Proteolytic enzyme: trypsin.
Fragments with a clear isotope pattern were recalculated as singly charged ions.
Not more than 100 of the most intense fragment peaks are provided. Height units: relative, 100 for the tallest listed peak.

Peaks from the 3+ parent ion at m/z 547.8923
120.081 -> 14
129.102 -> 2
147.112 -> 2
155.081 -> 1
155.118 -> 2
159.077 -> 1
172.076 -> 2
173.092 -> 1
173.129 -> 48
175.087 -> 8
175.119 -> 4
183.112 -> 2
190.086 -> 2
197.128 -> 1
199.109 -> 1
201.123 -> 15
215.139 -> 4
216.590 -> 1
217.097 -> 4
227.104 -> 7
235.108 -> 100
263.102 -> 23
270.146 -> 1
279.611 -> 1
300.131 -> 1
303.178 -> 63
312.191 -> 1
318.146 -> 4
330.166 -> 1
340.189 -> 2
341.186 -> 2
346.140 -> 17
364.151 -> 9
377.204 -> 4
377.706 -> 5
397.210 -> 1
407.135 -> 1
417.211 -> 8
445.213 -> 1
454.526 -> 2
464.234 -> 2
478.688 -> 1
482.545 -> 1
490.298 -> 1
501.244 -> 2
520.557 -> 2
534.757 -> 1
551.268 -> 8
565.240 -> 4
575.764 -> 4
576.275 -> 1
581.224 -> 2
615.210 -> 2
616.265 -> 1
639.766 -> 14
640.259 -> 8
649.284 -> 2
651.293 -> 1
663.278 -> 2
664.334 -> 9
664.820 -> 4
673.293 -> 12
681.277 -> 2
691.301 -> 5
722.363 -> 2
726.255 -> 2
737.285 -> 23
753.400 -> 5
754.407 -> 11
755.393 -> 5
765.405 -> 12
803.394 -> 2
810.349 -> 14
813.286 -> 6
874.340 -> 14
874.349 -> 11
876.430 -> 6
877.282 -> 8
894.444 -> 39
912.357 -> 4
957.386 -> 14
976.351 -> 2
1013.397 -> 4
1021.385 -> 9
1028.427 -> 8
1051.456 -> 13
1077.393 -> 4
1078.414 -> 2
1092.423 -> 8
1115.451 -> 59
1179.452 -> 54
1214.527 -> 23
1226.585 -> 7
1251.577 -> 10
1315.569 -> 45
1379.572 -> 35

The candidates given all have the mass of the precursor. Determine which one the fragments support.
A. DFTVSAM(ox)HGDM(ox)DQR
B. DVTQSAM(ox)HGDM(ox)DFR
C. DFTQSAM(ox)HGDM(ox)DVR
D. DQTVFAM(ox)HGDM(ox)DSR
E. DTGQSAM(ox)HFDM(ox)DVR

The answer is A. Looking at matched b and y ions, we get 12 for A, 1 for B, 5 for C, 1 for D and 1 for E.

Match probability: 99%
Peak labels: immonium F = 120.08, internal SA = 159.08, internal TV-CO = 173.13, y1+ = 175.12, internal TV-H2O = 183.11, internal TV = 201.12, a2+ = 235.11, b2+ = 263.10, y2+ = 303.18, b3-H2O+ = 346.14, b3+ = 364.15, b4-H2O+ = 445.21, y4-CH4SO+ = 501.24, y4+ = 565.24, y10-H2O++ = 581.22, y5-CH4SO+ = 616.27, y11++ = 639.77, y6-CH4SO+ = 673.29, y12-H2O++ = 681.28, y6+ = 737.29, y7-CH4SO+ = 810.35, y7+ = 874.35, y8-CH4SO+ = 957.39, y8+ = 1021.39, y9-CH4SO+ = 1028.43, y9+ = 1092.42, y10-CH4SO+ = 1115.45, y10+ = 1179.45, y11-CH4SO+ = 1214.53, y12-CH4SO+ = 1315.57, y12+ = 1379.57